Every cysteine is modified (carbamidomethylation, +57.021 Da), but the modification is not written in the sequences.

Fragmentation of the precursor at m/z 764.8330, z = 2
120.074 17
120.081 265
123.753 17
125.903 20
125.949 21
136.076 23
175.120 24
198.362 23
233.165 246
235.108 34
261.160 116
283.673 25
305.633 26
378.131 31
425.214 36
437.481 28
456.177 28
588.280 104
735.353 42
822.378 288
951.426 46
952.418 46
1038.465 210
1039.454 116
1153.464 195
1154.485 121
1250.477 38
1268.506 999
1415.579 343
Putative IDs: {"IFDDSESFYYSR": "confident, 99%"}
Modifications: none
Chemical formula: C70H93N15O24
Precursor mass error: -0.2 ppm
Matched intensity: 86%
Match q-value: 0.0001
Measured neutral mass: 1527.651 Da
Order not fixed by the main ion series: Y10-S11
Interpreted peaks: 1268.506: y10; 1415.579: y11; 822.378: y6; 120.081: imm. F; 233.165: a2; 1038.465: y8; 1153.464: y9; 261.160: b2; 588.280: y4; 951.426: y7; 735.353: y5; 1250.477: y10-H2O; 425.214: y3; 235.108: SF internal; 378.131: FDD internal; 175.120: y1; 136.076: imm. Y

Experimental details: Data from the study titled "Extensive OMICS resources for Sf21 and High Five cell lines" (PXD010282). The study covers Spodoptera frugiperda and Trichoplusia ni. Sample details: strain: High Five; material: cells; extract: tryptic peptides, high pH reversed-phase prefractionated; method: MaxQuant Andromeda peak list, HCD FTMS. The proteins had been digested by trypsin. These are deconvoluted peaks, so an ion of higher charge, the precursor included, can appear at its 1+ m/z.